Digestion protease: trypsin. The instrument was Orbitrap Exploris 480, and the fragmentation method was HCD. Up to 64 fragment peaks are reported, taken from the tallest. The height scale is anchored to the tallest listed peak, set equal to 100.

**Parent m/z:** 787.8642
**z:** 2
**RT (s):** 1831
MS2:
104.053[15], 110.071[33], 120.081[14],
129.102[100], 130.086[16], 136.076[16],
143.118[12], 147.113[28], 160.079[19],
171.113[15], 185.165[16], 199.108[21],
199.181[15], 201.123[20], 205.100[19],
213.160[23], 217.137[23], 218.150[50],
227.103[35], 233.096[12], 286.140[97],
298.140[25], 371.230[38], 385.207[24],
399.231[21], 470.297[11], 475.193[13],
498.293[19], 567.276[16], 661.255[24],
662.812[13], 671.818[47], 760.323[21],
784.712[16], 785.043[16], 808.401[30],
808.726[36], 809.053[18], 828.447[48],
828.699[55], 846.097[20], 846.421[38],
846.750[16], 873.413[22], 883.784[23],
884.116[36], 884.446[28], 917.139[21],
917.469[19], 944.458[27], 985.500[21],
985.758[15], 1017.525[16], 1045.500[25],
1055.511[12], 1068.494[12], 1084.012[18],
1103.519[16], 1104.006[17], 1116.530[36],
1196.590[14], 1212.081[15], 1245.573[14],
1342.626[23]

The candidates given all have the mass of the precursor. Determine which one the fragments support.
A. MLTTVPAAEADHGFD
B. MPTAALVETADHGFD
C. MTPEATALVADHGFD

Select C (MTPEATALVADHGFD). Totals of matched b and y ions: 3 for A, 5 for B and 11 for C.

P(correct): 99%
Peak identities: int(VAD) = 286.140, y13++ = 671.818, y11 = 1116.530, immonium H = 110.071, y10 = 1045.500, int(PEA) = 298.140, y6 = 661.255, y13 = 1342.626, y8 = 873.413, y7 = 760.323, b10 = 985.500, a2 = 205.100, immonium M = 104.053, y12 = 1245.573, immonium F = 120.081, y4 = 475.193, y13-H2O++ = 662.812, b2 = 233.096